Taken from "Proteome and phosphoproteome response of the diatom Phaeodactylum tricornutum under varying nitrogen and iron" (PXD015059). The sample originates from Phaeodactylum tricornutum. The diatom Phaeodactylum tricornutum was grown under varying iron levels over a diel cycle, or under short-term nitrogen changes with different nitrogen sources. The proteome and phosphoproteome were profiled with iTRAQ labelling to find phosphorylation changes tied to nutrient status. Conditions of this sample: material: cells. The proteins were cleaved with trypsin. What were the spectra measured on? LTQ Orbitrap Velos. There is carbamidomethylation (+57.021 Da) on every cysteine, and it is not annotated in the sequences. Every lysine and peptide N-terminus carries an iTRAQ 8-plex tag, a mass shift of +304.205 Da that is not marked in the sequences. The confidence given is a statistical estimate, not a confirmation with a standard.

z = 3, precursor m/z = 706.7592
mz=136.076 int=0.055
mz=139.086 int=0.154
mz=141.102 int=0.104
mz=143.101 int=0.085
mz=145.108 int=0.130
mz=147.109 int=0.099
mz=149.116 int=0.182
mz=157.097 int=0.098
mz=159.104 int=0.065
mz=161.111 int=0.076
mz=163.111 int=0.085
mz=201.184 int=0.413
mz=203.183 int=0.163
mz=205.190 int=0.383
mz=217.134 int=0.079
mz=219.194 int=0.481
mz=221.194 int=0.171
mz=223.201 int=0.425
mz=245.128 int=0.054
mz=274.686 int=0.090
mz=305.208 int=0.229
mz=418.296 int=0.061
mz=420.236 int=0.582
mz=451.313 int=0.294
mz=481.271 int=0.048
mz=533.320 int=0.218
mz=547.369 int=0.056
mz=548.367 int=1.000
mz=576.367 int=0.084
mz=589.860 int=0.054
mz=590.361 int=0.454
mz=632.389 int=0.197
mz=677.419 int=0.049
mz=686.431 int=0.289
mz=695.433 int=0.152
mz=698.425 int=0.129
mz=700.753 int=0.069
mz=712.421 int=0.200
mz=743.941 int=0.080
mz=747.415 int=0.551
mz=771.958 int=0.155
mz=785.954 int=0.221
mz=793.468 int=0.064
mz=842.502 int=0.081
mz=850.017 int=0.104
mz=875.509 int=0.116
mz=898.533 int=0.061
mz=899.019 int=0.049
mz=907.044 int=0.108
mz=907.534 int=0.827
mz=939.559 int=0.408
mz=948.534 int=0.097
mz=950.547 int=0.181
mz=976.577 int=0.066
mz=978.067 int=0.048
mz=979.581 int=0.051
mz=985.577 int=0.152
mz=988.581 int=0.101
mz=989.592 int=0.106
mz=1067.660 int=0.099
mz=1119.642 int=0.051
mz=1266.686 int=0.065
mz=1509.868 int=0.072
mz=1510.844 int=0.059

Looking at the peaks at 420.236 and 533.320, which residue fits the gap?
The match is leucine or isoleucine (L/I): gap 113.084, residue mass 113.084.

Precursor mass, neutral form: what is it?
Multiplying (m/z − 1.00728) by 3 gives a neutral mass of 2117.256 Da.

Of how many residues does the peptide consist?
Length: 10 residues.

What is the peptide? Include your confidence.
{"DLVDKPFFPK": "99%"}

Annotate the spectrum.
548.367: y2, 420.236: b1, 747.415: b4, 590.361: b5^2, 939.559: y5, 451.313: y1, 686.431: y6^2, 305.208: intact tag, 785.954: b8^2, 533.320: b2, 712.421: b7^2, 632.389: b3, 695.433: y3, 850.017: y9^2, 274.686: y2^2, 842.502: y4, 743.941: y7^2, 217.134: int PF-CO, 700.753: parent-H2O^3, 793.468: y8^2, 245.128: int PF

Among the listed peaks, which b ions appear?
b1, b2, b3, b4, b5, b7 and b8.

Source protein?
Nucleoside diphosphate kinase (PTTT1_LOCUS2227, A0A8J9X2K0), residues 44 to 53.